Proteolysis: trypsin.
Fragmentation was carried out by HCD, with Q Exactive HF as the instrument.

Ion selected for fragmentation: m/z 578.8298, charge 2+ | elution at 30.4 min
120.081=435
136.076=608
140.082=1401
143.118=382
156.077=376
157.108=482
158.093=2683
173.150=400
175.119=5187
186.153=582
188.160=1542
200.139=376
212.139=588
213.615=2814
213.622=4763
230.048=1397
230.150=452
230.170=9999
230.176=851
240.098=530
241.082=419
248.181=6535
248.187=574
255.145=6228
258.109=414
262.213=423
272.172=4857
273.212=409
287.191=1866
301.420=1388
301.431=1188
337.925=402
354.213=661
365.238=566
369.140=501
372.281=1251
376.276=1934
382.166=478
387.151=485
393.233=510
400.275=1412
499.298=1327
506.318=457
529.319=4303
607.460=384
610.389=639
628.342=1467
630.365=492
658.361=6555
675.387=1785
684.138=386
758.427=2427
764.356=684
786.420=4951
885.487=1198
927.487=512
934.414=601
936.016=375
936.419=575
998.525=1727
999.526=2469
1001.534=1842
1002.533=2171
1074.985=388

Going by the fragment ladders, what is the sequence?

Neutral precursor mass: 1155.645 Da, from m/z 578.8298 at charge 2+.

y ions read from the C-terminal end; the starting point is water plus a proton (19.018):
y1 175.119: +156.101 = R
y2 272.172: +97.053 = P
y4 499.298: +227.126 = possibly A + R, or L/I + N, or Q + V (order not shown)
y5 628.342: +129.044 = E
From: last y ion; to: whole peptide (MH+); difference: 528.31 = possibly L/I + W, after taking off the terminal +229.16 (order not shown)

b series from the N-terminal end, starting value H+ (1.007):
b1 287.191: +286.184 = G with the terminal +229.16
b2 400.275: +113.084 = L/I
b3 529.319: +129.044 = E
b4 658.361: +129.042 = E
b5 786.420: +128.059 = Q
b6 885.487: +99.067 = V
Gap from the last b ion to MH+ - H2O: 253.15 = possibly P + R (order not shown)

It matches [TMT6plex]-GLEEQVPR, which is 1155.645 Da by calculation. Caveat: nothing in these steps tells L from I.

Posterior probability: 99%
Peak assignments: 157.108: y1-H2O, 158.093: y1-NH3, 175.119: y1, 230.170: tag ion, 240.098: internal-EQ-H2O, 255.145: y2-NH3, 258.109: internal-EQ, 272.172: y2, 287.191: b1, 354.213: y3-NH3, 369.140: internal-EEQ-H2O, 372.281: a2, 387.151: internal-EEQ, 400.275: b2, 499.298: y4, 529.319: b3, 628.342: y5, 630.365: a4, 658.361: b4, 758.427: a5, 786.420: b5, 885.487: b6